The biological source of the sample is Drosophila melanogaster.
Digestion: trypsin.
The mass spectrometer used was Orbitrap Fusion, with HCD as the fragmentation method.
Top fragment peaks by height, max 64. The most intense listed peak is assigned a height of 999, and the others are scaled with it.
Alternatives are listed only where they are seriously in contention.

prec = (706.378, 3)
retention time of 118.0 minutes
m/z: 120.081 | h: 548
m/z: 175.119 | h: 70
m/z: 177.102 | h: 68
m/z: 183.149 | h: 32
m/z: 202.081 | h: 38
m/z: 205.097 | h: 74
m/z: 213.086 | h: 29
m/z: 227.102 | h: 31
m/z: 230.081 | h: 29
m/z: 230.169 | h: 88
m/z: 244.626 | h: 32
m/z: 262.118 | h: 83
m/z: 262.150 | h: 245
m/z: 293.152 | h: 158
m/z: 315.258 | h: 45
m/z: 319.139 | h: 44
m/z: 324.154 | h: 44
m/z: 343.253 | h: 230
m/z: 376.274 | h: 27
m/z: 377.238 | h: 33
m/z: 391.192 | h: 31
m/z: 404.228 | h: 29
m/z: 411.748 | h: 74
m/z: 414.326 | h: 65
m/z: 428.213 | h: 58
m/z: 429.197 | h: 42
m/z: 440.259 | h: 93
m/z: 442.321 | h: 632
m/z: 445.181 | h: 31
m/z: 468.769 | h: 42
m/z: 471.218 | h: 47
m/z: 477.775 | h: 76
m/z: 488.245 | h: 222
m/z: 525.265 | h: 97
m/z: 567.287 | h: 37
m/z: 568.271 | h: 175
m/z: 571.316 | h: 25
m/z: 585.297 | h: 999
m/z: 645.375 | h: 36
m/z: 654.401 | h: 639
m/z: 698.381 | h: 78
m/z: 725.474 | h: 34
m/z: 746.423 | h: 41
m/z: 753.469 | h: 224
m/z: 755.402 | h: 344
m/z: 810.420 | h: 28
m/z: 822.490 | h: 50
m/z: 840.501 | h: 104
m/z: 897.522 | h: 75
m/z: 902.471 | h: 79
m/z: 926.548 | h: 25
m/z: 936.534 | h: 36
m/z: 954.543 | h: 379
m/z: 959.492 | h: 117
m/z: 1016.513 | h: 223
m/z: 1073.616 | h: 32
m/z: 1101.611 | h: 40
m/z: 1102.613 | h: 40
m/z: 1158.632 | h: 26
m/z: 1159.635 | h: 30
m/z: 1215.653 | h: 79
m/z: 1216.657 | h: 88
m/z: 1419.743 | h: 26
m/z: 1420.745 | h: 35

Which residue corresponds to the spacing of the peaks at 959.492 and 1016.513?
The match is glycine (G): gap 57.021, residue mass 57.021.

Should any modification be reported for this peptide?
Yes, it is modified: a TMT 6/10/11-plex tag on the N-terminus.

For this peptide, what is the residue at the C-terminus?
Arginine, i.e. R.

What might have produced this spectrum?
* [TMT6plex]-LVPDVSGGFGGFGLPPESR | 99%

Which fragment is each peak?
m/z 175.119: y1
m/z 262.150: y2
m/z 391.192: y3
m/z 488.245: y4
m/z 244.626: y4^2+
m/z 585.297: y5
m/z 293.152: y5^2+
m/z 698.381: y6
m/z 755.402: y7
m/z 902.471: y8
m/z 959.492: y9
m/z 1016.513: y10
m/z 343.253: b1
m/z 442.321: b2
m/z 654.401: b4
m/z 753.469: b5
m/z 840.501: b6
m/z 897.522: b7
m/z 954.543: b8
m/z 1101.611: b9
m/z 1158.632: b10
m/z 1215.653: b11
m/z 1419.743: b13
m/z 471.218: y4-17
m/z 567.287: y5-18
m/z 568.271: y5-17
m/z 822.490: b6-18
m/z 936.534: b8-18
m/z 315.258: a1
m/z 414.326: a2
m/z 725.474: a5
m/z 926.548: a8
m/z 1073.616: a9
m/z 177.102: int(GF-28)
m/z 202.081: int(SGG)
m/z 205.097: int(GF)
m/z 213.086: int(PD)
m/z 227.102: int(PE)
m/z 262.118: int(GGF)
m/z 319.139: int(GGFG)
m/z 324.154: int(PPE)
m/z 120.081: F immonium
m/z 230.169: tag ion
m/z 1102.613: b9 M+1
m/z 1159.635: b10 M+1
m/z 1216.657: b11 M+1
m/z 1420.745: b13 M+1

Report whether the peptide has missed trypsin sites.
No missed cleavages.